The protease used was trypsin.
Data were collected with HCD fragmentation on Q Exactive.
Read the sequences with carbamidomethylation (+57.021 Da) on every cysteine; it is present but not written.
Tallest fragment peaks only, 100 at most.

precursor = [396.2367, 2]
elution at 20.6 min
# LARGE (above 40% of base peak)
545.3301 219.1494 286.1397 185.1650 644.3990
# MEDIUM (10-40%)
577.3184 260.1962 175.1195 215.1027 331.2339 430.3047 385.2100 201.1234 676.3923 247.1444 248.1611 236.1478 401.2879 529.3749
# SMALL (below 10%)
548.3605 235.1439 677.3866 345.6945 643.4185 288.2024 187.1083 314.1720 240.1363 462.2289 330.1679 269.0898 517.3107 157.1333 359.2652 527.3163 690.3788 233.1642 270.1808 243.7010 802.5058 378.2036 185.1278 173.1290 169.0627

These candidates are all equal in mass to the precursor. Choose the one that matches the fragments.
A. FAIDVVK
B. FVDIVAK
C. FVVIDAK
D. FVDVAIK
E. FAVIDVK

D; FVDVAIK.

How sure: 99%
Peak identities: internal AI-CO 157.1333 | internal AI 185.1278 | internal VD-CO 187.1083 | internal VD 215.1027 | a2 219.1494 | b2 247.1444 | y2 260.1962 | internal DVA 286.1397 | internal VDV 314.1720 | y3 331.2339 | internal VDVA 385.2100 | y4 430.3047 | y5-H2O 527.3163 | y5 545.3301 | y6 644.3990